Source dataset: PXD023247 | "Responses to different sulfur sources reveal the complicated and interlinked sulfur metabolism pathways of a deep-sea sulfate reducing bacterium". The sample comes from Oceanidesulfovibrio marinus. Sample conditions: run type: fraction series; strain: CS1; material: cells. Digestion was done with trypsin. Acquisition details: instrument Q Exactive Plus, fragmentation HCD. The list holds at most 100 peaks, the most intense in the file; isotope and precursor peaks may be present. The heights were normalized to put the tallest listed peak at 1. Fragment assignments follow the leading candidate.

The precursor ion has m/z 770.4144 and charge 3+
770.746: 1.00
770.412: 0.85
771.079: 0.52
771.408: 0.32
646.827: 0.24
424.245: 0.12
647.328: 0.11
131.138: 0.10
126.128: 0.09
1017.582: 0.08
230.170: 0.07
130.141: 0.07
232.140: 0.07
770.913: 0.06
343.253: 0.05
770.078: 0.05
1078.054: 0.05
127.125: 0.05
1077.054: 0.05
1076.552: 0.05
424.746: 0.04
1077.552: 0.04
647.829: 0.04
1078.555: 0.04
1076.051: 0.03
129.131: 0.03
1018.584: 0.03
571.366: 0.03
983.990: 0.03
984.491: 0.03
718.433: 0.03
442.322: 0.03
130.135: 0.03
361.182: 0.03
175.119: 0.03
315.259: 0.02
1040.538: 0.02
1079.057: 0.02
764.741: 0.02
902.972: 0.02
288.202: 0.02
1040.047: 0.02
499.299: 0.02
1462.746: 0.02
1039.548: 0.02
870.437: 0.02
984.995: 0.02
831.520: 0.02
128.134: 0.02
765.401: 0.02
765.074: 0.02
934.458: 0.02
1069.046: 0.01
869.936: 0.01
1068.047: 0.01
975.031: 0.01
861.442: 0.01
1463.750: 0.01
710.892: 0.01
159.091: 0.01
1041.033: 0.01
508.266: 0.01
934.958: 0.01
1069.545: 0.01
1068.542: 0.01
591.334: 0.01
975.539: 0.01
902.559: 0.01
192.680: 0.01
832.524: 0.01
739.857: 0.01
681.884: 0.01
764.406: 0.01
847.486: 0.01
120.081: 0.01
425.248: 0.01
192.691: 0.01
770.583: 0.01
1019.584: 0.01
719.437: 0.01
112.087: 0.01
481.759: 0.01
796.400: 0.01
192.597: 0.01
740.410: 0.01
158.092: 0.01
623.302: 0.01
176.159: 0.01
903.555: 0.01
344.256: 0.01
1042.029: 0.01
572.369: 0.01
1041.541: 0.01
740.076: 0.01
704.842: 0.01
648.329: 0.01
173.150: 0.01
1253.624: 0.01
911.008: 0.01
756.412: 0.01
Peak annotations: 175.12 = y1, 232.14 = y2, 361.18 = y3, 847.49 = y5, 424.25 = y5++, 481.76 = y6++, 646.83 = y9++, 739.86 = y11++, 796.40 = y12++, 869.94 = y13++, 934.46 = y14++, 983.99 = y15++, 343.25 = b1, 442.32 = b2, 571.37 = b3, 718.43 = b4, 831.52 = b5, 902.56 = b6, 1017.58 = b7, 1462.75 = b11, 975.03 = b13++, 1039.55 = b14++, 1068.05 = b15++, 158.09 = y1-NH3, 315.26 = a1, 764.41 = p-H2O+++, 764.74 = p-NH3+++, 770.41 = p+++, 112.09 = Imm-R-NH3, 120.08 = Imm-F, 230.17 = cleaved tag, 126.13 = tag reporter, 127.13 = tag reporter, 128.13 = tag reporter, 129.13 = tag reporter, 130.14 = tag reporter, 130.14 = tag reporter, 131.14 = tag reporter, 344.26 = b1 iso1, 424.75 = y5++ iso1, 425.25 = y5++ iso2, 572.37 = b3 iso1, 647.33 = y9++ iso1, 647.83 = y9++ iso2, 648.33 = y9++ iso3, 719.44 = b4 iso1, 765.07 = p-NH3+++ iso1, 770.75 = p+++ iso1, 771.08 = p+++ iso2, 771.41 = p+++ iso3, 832.52 = b5 iso1, 870.44 = y13++ iso1, 903.56 = b6 iso1, 934.96 = y14++ iso1, 975.54 = b13++ iso1, 984.49 = y15++ iso1, 985.00 = y15++ iso2, 1018.58 = b7 iso1, 1019.58 = b7 iso2, 1040.05 = b14++ iso1, 1068.54 = b15++ iso1, 1069.05 = b15++ iso2, 1069.55 = b15++ iso3, 1463.75 = b11 iso1
Peptide matches:
#1 [TMT6plex]-IVEFLADGC[Carbamidomethyl]LDK[TMT6plex]EEGR, 99%
Molecular formula: C95[13C]8H167N23[15N]2O32S
Theoretical neutral mass: 2308.2139 Da
Bond coverage: 12 of 15
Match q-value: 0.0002
Source protein: BRCT domain-containing protein (E8L03_08605, A0ABX6NEF4)
Residues: 66-81
Taxon: Oceanidesulfovibrio marinus
Measured neutral mass: 2308.221 Da
Order not fixed by the main ion series: G8-L10, K12-E13